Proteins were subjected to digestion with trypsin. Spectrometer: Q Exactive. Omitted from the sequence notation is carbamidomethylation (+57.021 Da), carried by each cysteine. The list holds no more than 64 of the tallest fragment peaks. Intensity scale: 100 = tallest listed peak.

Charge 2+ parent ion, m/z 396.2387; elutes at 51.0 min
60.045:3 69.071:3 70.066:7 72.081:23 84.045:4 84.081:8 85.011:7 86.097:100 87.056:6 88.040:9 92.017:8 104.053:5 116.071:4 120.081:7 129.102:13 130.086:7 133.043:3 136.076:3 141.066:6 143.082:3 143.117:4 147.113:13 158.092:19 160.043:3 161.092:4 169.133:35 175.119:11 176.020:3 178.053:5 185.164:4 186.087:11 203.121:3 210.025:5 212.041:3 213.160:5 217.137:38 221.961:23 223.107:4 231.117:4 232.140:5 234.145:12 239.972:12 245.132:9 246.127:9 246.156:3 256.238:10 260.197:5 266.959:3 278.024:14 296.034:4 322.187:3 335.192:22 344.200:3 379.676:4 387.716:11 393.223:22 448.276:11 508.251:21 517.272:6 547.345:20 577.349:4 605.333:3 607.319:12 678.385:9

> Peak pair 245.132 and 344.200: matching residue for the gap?
Peak-to-peak difference 99.068; matches valine (V), residue mass 99.068.

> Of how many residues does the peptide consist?
The peptide is 7 residues long.

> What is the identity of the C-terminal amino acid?
Lysine, symbol K.

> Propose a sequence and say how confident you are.
IMVITSK
Confidence: almost certain

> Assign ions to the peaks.
60.045 -> imm S, 72.081 -> imm V, 84.081 -> imm K-NH3, 86.097 -> imm L/I, 104.053 -> imm M, 129.102 -> y1-H2O, 130.086 -> y1-NH3, 147.113 -> y1, 185.164 -> internal-VI-CO, 203.121 -> internal-MV-CO, 213.160 -> internal-VI, 217.137 -> a2, 231.117 -> internal-MV, 234.145 -> y2, 245.132 -> b2, 335.192 -> y3, 344.200 -> b3, 448.276 -> y4, 547.345 -> y5, 678.385 -> y6

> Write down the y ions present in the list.
y1, y2, y3, y4, y5 and y6.

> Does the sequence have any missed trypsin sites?
Missed cleavages: none.

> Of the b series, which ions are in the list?
b2 and b3.

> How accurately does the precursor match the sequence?
Error in ppm: +0.7 (calculated m/z 396.2384).